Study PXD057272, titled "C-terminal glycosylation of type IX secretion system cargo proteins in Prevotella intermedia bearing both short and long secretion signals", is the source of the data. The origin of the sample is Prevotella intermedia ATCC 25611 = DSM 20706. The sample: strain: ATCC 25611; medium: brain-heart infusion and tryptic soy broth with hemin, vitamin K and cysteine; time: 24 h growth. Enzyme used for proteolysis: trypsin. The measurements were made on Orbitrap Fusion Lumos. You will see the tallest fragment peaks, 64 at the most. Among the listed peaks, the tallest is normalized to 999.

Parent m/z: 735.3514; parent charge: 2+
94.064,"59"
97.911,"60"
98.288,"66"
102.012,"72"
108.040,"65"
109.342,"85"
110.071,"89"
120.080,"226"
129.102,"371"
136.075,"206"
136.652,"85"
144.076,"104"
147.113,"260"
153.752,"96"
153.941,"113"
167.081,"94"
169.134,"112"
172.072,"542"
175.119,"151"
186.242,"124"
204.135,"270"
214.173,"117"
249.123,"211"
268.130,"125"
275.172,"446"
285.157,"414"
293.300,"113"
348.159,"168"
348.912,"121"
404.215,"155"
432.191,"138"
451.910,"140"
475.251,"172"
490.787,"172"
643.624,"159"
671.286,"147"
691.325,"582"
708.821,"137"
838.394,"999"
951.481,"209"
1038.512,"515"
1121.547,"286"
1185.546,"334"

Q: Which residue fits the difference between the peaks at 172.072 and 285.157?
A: The match is leucine or isoleucine (L/I): gap 113.085, residue mass 113.084.

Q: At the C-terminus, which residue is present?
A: Lysine [K].

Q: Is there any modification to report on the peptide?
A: Yes, it carries oxidation on M4.

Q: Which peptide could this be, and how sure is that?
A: NGLM(+15.99)SIFTDAEAGK (prob. 99%)

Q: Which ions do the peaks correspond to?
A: 147.113 (y1), 204.135 (y2), 275.172 (y3), 404.215 (y4), 475.251 (y5), 691.325 (y7), 838.394 (y8), 951.481 (y9), 1038.512 (y10), 1185.546 (y11), 172.072 (b2), 285.157 (b3), 432.191 (b4), 129.102 (y1-H2O), 1121.547 (y11-CH4SO), 268.130 (b3-NH3), 144.076 (a2), 249.123 (internal FT), 348.159 (internal LM(+15.99)S), 120.080 (immonium F)

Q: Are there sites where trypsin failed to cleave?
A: Missed sites: 0.

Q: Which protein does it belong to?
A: Oligosaccharide repeat unit polymerase (CTM50_05315, A0A246EUH0), residues 129 to 142 (not unique: other genes encoding it, 6).